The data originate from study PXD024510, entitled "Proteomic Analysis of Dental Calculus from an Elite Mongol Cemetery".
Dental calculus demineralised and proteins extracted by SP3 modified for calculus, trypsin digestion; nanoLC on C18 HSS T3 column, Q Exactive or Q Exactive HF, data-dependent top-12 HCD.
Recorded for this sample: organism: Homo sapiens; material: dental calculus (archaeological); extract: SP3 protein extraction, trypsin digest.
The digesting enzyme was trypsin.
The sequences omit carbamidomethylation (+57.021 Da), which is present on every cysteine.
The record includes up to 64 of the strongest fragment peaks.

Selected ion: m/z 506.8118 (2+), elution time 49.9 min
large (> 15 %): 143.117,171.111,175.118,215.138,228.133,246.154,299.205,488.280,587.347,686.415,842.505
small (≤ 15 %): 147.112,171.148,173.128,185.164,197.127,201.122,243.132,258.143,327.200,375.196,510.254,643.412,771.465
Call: GLGVVVLEAR
Confidence in the match: 0.99
Mods: none
Elemental formula: C45H81N13O13
Theoretical neutral mass: 1011.6077 Da
Precursor error: +1.3 ppm
Intensity explained: 88%
Backbone bonds with an ion: 8 of 9
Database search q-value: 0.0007
Measured neutral mass: 1011.609 Da
Order taken from the database: G1-L2
Annotation: 686.415 [y6] | 587.347 [y5] | 143.117 [a2] | 842.505 [y8] | 228.133 [b3] | 488.280 [y4] | 299.205 [a4] | 171.111 [b2] | 175.118 [y1] | 246.154 [y2] | 215.138 [LE-CO internal] | 327.200 [b4] | 243.132 [LE internal] | 375.196 [y3]